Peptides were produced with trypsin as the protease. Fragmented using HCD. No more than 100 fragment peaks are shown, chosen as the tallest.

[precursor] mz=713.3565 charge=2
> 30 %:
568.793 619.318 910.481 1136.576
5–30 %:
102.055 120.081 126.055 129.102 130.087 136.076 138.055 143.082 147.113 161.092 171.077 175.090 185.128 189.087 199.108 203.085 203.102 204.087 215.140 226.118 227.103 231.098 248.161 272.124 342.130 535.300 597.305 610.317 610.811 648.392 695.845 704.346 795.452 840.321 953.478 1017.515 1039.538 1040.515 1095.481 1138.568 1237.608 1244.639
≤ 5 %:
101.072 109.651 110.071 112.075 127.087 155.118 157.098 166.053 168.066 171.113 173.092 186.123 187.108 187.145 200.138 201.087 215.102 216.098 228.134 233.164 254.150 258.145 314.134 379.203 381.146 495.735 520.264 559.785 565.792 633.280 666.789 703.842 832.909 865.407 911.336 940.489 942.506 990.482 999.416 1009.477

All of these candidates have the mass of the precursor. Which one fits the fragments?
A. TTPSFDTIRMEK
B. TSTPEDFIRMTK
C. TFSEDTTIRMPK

(B)
Tally of matched b and y ions: 4 for A, 14 for B and 1 for C.

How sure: 99%
Peaks accounted for: 147.113 = y1 | 248.161 = y2 | 379.203 = y3 | 535.300 = y4 | 648.392 = y5 | 795.452 = y6 | 910.481 = y7 | 1039.538 = y8 | 520.264 = y8(2+) | 1136.576 = y9 | 568.793 = y9(2+) | 1237.608 = y10 | 619.318 = y10(2+) | 189.087 = b2 | 129.102 = y1-H2O | 130.087 = y1-NH3 | 559.785 = y9-H2O(2+) | 610.317 = y10-H2O(2+) | 610.811 = y10-NH3(2+) | 171.077 = b2-H2O | 272.124 = b3-H2O | 161.092 = a2 | 704.346 = precursor-H2O(2+) | 171.113 = internal TP-CO | 199.108 = internal TP | 227.103 = internal PE | 342.130 = internal PED | 102.055 = immonium E | 120.081 = immonium F